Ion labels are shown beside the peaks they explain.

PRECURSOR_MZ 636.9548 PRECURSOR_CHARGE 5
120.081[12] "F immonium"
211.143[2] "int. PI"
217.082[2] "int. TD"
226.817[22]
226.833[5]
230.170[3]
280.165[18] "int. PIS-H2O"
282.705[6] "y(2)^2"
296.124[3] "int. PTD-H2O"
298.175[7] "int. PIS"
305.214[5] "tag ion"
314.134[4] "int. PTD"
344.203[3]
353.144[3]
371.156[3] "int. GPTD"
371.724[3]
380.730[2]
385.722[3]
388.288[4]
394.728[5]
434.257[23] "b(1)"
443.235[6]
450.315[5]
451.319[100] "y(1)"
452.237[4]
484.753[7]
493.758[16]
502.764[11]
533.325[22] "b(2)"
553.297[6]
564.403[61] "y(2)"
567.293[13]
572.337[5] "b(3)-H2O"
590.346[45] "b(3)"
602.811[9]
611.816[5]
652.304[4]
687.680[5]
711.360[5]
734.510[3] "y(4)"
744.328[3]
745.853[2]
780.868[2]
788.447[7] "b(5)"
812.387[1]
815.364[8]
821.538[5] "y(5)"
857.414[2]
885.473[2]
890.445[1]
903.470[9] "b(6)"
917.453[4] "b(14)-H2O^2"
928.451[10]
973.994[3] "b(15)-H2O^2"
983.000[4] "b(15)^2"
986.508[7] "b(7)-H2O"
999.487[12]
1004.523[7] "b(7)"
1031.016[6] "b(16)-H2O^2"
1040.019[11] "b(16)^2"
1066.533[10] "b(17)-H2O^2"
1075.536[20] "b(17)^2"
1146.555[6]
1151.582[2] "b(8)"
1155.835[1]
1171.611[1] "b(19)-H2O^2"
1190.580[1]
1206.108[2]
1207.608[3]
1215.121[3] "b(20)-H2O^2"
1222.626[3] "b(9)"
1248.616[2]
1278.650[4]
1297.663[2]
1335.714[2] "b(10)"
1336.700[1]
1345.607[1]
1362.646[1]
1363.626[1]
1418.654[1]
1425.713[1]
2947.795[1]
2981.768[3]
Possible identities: {"[TMTpro]-EVGPTDTFALYESHLNAPISVALK[TMTpro]": "secure, 99%"}
Modified residues: a TMTpro tag on the N-terminus and a TMTpro tag on K24
Molecular formula: C133[13C]14H232N30[15N]4O43
Calculated monoisotopic mass: 3179.7364 Da
Precursor mass error: +0.4 ppm
Intensity explained: 65%
Cleavages seen: 16 of 23
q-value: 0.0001
Protein match: Uncharacterized protein (Bd1079, Q6MNZ3)
Location: 66-89
Precursor neutral mass: 3179.738 Da
Order taken from the database: P4-T5, Y11-L15, P18-I19, V21-A22

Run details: This sample is of Bdellovibrio bacteriovorus HD100 origin. Experimental condition: strain: HD100 and K-12 MG1655; material: cell pellet; genotype: wild type; medium: Ca/HEPES buffer. Cleaved with trypsin. Instrument = Orbitrap Fusion Lumos.